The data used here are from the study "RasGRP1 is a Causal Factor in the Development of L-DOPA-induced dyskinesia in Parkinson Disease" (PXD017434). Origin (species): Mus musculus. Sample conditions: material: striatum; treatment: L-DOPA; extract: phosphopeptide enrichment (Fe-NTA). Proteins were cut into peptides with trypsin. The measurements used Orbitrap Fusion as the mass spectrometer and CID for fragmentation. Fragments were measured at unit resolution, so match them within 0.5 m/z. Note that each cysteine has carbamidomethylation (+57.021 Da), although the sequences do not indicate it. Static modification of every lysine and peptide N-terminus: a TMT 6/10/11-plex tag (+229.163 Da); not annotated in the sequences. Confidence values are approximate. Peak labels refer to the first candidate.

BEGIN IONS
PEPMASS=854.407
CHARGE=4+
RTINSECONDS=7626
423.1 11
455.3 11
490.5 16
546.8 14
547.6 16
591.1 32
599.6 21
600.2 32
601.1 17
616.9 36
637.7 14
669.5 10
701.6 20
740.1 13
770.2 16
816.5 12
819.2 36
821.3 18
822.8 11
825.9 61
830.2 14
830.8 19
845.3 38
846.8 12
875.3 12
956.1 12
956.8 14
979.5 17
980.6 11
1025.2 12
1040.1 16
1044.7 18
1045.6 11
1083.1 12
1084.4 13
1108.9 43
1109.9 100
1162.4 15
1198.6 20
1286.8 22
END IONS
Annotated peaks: y9 (845.3), y9++ (423.1), y12 +PQQ (1198.6), y12++ (600.2), y16++ (956.1), y18++ +SS[Phospho] (1083.1), y20++ +SA (1162.4), b3 +FTI (591.1), b7 (979.5), b11++ (669.5), b15++ (1044.7), y11-NH3 (1084.4), b16++ or b17-H3PO4++ (1108.9), prec-H3PO4++++ (830.2), b7 isotope (980.6)
Proposed peptide: FTIDSDAISASS[Phospho]PEKEPQQPAGGGDTDR 0.75 / FTIDSDAISAS[Phospho]SPEKEPQQPAGGGDTDR 0.05 / FTIDSDAIS[Phospho]ASSPEKEPQQPAGGGDTDR 0.05
Same sequence; the site is what is uncertain.
Neutral mass: 3413.599 Da